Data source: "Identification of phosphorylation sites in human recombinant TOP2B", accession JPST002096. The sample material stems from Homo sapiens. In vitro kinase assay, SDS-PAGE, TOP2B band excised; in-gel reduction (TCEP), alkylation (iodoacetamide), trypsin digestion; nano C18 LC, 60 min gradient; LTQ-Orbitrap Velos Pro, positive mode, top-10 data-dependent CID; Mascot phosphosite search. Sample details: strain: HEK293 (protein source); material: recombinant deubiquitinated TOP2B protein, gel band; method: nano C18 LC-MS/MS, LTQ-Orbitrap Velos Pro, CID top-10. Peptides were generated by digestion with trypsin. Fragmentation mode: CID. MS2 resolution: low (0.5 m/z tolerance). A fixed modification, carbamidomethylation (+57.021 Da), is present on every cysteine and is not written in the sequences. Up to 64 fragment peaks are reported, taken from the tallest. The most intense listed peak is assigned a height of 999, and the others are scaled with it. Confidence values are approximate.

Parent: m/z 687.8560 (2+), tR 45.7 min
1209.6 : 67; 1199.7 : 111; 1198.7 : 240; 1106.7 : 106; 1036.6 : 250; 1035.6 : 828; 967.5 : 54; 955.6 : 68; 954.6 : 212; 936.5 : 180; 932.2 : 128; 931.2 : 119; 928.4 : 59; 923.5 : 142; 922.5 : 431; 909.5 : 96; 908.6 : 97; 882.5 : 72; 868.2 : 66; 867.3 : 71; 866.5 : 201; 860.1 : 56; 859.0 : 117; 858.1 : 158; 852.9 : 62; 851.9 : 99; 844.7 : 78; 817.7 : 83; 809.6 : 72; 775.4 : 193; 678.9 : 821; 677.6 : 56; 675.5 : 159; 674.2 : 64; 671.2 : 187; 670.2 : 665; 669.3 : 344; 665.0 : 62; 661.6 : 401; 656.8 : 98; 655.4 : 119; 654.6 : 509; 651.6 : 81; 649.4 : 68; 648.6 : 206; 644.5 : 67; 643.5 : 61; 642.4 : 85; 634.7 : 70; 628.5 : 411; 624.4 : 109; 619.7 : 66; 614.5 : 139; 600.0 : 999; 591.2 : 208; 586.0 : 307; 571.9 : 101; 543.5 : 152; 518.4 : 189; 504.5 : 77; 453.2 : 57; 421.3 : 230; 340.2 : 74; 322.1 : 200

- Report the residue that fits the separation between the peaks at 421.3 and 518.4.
  Spacing 97.1 -> proline (P), residue mass 97.1.

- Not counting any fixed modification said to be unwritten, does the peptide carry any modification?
  No reportable modification.

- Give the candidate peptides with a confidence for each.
  1. LHGLPEQFLYGT (99%)

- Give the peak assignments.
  {"340.2": "y3 +YGT", "453.2": "y4 +L", "954.6": "y8", "421.3": "b4", "518.4": "b5 +P", "775.4": "b7 +EQ", "922.5": "b8 +F", "1035.6": "b9 +L", "1198.7": "b10 +Y", "600.0": "b10++", "628.5": "b11++ +G", "322.1": "y3-H2O", "936.5": "y8-H2O", "678.9": "precursor-H2O++", "923.5": "b8 iso1", "955.6": "y8 iso1", "1036.6": "b9 iso1", "1199.7": "b10 iso1"}

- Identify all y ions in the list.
  y3, y4 and y8.

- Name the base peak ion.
  m/z 600.0 corresponds to b10++, i.e. the first 10 residues (LHGLPEQFLY), charge 2+.

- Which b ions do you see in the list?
  b4, b5, b7, b8, b9, b10 and b11.

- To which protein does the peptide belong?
  DNA topoisomerase 2-beta (TOP2B, Q02880), residues 698 to 709.